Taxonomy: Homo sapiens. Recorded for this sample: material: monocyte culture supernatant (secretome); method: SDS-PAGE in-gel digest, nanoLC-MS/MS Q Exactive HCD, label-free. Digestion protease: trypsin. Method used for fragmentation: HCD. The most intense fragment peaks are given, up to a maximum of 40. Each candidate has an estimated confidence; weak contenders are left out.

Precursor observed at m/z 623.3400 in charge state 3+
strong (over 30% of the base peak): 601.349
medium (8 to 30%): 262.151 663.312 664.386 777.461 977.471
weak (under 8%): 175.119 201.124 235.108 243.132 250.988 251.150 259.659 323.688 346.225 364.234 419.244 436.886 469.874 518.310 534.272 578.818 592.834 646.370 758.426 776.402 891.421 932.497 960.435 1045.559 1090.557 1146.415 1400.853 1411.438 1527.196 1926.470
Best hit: HLIATQLLSNLEDIMR via the M+1 peak
Conf.: good
Theoretical neutral mass: 1866.0033 Da; Backbone bonds with an ion: 9 of 15; Protein's organism: Homo sapiens; Observed mass: 1866.998 Da (M+1 peak)
Explained peaks:
* 175.119 = y1 +R
* 419.244 = y3 +IM
* 534.272 = y4 +D
* 663.312 = y5 +E
* 776.402 = y6 +L
* 977.471 = y8 +SN
* 1090.557 = y9 +L
* 251.150 = b2 +HL
* 364.234 = b3 +I
* 777.461 = b7
* 346.225 = b3-H2O
* 518.310 = b5-H2O
* 259.659 = b5-H2O^2
* 646.370 = b6-H2O
* 323.688 = b6-H2O^2
* 201.124 = internal-LS
* 243.132 = internal-LE